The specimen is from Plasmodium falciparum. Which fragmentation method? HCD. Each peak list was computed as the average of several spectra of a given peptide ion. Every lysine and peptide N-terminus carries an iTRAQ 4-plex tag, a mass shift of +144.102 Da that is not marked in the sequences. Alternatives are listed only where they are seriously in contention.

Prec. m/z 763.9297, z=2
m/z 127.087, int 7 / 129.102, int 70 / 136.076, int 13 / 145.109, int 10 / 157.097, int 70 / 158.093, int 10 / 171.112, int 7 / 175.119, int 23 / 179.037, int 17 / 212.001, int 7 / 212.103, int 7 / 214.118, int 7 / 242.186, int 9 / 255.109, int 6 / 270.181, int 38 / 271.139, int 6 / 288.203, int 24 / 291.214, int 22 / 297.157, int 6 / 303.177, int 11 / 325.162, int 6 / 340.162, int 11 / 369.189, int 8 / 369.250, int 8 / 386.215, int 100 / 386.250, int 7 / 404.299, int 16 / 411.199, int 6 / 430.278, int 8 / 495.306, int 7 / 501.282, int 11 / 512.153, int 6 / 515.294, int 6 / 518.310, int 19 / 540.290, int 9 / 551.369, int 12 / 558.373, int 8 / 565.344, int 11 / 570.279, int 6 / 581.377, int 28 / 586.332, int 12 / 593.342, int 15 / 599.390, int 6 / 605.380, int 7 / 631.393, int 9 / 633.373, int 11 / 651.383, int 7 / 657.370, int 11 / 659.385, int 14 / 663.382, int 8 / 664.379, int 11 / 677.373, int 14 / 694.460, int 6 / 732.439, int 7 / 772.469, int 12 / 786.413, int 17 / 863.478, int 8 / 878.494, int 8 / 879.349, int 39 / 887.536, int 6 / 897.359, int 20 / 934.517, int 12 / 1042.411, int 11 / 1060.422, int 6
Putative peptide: LTAYAMTIPFVR (confidence 99%)
Mods: only the fixed ones; Molecular formula: C69[13C]3H115N16[15N]O17S; Monoisotopic mass: 1525.8449 Da; Cleavages seen: 7 of 11
Peak identities:
mz,ion
175.119,y1
518.310,y4
631.393,y5
732.439,y6
863.478,y7
934.517,y8
430.278,b3
593.342,b4
664.379,b5
158.093,y1-17
501.282,y4-17
540.290,y9-18(2+)
565.344,a4
136.076,imm Y
145.109,cleaved tag